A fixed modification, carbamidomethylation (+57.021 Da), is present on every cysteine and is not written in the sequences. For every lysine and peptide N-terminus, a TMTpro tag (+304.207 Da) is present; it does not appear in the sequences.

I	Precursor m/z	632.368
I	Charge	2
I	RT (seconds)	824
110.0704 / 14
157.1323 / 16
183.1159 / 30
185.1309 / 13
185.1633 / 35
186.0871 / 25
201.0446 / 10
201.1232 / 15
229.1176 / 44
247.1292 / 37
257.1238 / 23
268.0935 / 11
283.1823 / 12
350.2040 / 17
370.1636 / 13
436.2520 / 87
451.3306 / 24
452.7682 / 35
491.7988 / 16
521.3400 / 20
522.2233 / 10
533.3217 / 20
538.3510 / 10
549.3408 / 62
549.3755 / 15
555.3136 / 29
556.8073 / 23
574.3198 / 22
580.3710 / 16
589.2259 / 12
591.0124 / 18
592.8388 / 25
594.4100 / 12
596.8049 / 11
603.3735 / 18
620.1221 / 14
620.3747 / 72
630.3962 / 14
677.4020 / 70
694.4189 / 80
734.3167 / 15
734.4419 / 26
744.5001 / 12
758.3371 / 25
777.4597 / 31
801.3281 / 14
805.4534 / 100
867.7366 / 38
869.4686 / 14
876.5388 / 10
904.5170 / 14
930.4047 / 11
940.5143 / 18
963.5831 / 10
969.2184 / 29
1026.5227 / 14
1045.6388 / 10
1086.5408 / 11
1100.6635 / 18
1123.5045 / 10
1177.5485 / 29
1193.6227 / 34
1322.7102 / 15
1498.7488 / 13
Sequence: MIAGQVLDI [0.99]
Modifications: only the fixed ones
Calculated monoisotopic mass: 1262.7229 Da
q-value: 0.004
Protein: Heterogeneous nuclear ribonucleoproteins C1/C2 (HNRNPC, P07910)
Neutral mass: 1262.721 Da
Annotation: 247.13 (y2) | 436.25 (b1) | 549.34 (b2) | 620.37 (b3) | 677.40 (b4) | 805.45 (b5) | 904.52 (b6) | 229.12 (y2-H2O) | 521.34 (a2) | 777.46 (a5) | 257.12 (int(AGQ))

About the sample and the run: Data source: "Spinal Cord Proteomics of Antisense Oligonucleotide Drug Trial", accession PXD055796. Origin (species): Homo sapiens. The proteins had been digested by trypsin. Acquisition: HCD on Orbitrap Astral.